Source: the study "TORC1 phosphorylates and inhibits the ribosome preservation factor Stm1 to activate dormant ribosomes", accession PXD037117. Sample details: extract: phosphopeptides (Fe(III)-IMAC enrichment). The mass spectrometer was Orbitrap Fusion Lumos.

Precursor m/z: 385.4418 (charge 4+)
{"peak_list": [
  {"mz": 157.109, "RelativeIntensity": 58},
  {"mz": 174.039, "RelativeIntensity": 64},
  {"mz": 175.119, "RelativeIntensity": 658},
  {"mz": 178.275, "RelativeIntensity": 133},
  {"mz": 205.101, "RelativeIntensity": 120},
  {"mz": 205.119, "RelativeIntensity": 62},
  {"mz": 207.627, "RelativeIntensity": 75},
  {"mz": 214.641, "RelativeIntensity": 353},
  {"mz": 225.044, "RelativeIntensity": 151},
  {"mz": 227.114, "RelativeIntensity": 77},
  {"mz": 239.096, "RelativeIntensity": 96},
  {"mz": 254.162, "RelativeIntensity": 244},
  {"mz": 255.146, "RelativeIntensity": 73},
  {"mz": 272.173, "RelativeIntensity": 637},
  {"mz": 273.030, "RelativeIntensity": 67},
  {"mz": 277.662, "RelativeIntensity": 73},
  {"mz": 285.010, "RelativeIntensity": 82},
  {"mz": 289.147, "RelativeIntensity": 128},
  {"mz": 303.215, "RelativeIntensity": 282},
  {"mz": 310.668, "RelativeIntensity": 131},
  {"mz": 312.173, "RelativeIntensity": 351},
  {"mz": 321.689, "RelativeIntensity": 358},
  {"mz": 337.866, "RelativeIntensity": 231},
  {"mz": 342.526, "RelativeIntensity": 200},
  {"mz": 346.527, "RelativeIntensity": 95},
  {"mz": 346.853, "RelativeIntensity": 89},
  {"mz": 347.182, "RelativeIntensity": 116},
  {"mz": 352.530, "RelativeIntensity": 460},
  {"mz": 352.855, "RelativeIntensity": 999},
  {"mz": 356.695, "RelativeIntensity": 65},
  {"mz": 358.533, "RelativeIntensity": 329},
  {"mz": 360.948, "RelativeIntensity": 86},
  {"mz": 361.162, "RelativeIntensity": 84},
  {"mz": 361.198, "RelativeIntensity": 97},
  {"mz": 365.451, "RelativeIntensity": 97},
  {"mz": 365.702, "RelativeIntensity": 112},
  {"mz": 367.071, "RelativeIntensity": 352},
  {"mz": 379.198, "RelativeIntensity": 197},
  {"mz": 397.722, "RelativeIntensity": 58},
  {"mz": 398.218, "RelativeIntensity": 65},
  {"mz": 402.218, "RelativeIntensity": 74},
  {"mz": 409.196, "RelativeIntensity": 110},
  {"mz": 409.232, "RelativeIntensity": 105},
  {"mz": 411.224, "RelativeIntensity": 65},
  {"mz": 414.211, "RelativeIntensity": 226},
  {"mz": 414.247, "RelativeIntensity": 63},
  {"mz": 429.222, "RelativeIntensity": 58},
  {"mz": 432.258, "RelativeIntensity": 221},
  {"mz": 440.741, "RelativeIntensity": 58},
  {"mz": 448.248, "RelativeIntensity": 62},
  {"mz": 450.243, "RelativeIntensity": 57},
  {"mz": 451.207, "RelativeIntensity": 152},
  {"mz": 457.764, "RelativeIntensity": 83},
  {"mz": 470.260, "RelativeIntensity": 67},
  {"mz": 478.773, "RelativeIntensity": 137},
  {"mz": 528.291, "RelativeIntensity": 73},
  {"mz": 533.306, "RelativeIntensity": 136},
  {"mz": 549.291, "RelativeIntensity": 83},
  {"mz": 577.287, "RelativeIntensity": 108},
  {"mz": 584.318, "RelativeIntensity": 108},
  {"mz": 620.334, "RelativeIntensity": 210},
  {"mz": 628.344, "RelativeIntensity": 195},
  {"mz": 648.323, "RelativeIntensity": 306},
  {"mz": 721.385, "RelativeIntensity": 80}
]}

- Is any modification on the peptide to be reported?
  Yes, list phosphorylation on S6.

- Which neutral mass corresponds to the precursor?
  It is 1537.738 Da, since (m/z − 1.00728) × 4 gives that value.

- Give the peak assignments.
    175.119 y1 +R
  303.215 y2 +K
  432.258 y3 +E
  533.306 y4 +T
  620.334 y5 +S
  721.385 y6 +T
  361.198 y6^2
  254.162 b2 +RP
  398.218 b4 +SG
  277.662 b5^2 +R
  361.162 b6^2 +S[+79.9663]
  157.109 y1-H2O
  414.247 y3-H2O
  207.627 y3-H2O^2
  312.173 b6-H3PO4^2
  411.224 b8-H3PO4^2
  451.207 b8-H2O^2
  360.948 precursor-H3PO4^4

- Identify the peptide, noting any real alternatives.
  RPSGRS[+79.9663]PTSTEKR
Match confidence: high
Lower-ranked matches: none in contention

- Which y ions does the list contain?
  y1, y2, y3, y4, y5 and y6.

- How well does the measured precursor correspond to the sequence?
  The theoretical value, m/z 385.4413, yields a relative error of +1.2 ppm.

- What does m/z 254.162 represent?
  The peak at m/z 254.162 belongs to b2, i.e. the first 2 residues (RP), charge 1+.

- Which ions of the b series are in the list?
  b2, b4, b5 and b6.